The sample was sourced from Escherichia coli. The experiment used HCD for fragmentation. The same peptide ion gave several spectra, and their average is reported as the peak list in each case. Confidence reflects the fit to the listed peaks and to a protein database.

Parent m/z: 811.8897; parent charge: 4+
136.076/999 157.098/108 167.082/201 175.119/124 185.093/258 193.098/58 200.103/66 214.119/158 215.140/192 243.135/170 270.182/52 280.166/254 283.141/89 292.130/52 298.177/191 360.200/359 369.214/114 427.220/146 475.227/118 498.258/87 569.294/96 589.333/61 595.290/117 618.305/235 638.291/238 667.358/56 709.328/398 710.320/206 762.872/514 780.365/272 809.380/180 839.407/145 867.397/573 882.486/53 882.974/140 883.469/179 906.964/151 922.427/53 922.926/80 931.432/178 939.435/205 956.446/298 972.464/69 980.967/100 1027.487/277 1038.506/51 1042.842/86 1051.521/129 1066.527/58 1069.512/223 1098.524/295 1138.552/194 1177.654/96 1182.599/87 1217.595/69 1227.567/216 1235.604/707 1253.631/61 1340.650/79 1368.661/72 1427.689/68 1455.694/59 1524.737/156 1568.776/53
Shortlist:
* M(+15.99)YQTAQPHVYAVGDVIGYPSLASAAYDQGR [fairly confident, 85%]
Chemical formula: C144H214N38O46S
Calculated monoisotopic mass: 3243.5295 Da
Explained intensity: 54%
Cleavages seen: 13 of 29
From protein: Soluble pyridine nucleotide transhydrogenase (sthA, P27306)
Species: Escherichia coli
Order not fixed by the main ion series: M1-Q6, P7-V15, G17-Y18, L21-A22, Q28-G29
Labelled peaks: Y immonium 136.076 | internal VG 157.098 | internal PS-H2O 167.082 | y1+ 175.119 | internal PS 185.093 | internal AQ 200.103 | internal VIG 270.182 | internal PSL-H2O 280.166 | internal YQ 292.130 | internal PSL 298.177 | y3+ 360.200 | internal PSLA 369.214 | y4+ 475.227 | y12++ 618.305 | y5+ 638.291 | internal PHVYAV 667.358 | y6+ 709.328 | y6+ 13C 710.320 | y7+ 780.365 | y8+ 867.397 | y10+ 1051.521 | y11+ 1138.552 | y12-H2O+ 1217.595 | y12+ 1235.604 | y24++ 1253.631 | y14+ 1455.694 | y15+ 1568.776